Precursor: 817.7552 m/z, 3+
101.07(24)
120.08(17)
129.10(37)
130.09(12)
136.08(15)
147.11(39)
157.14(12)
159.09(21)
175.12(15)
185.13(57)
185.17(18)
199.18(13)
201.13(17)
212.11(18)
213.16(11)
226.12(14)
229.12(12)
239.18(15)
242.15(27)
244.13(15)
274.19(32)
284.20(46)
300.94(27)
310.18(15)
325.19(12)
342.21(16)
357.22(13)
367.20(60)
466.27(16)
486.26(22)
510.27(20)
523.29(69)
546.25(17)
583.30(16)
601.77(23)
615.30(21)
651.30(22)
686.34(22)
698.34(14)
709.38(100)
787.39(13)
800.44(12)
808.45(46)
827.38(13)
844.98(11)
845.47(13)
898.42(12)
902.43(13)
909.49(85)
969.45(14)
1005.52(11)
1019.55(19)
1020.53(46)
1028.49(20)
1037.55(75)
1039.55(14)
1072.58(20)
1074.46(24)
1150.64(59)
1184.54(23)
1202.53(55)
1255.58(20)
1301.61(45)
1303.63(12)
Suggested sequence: DKIEEATNGDQVIQTVWGVGYK as its M+1 isotope (fairly high)
Monoisotopic mass: 2449.2125 Da; Share of listed intensity explained: 58%; Bond coverage: 16 of 21
Peak annotations: y6 at 709.38 | y8 at 909.49 | y9 at 1037.55 | y5 at 523.29 | y3 at 367.20 | y10 at 1150.64 | y9-NH3 at 1020.53 | y7 at 808.45 | y1 at 147.11 | y1-H2O at 129.10 | int(IQ) at 242.15 | imm Q at 101.07 | b6 at 686.34 | b4 at 486.26 | b5 at 615.30 | imm W at 159.09 | y9-H2O²⁺ at 510.27 | y9-H2O at 1019.55 | int(VI-CO) at 185.17 | int(TV) at 201.13 | y4 at 466.27 | b2 at 244.13 | imm Y at 136.08 | y2 at 310.18 | b13-H2O²⁺ at 698.34 | b2-H2O at 226.12 | b7 at 787.39 | b3 at 357.22 | y1-NH3 at 130.09 | int(VI) at 213.16

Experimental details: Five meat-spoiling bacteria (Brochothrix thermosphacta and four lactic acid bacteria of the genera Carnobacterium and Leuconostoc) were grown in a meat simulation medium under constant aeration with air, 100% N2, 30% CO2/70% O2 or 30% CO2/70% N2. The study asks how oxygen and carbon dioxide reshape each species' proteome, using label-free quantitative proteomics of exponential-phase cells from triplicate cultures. Conditions of this sample: material: bacterial cells; medium: meat simulation medium; time: exponential growth phase. Proteins were proteolysed with trypsin. Which instrument and fragmentation? Q Exactive HF-X and HCD.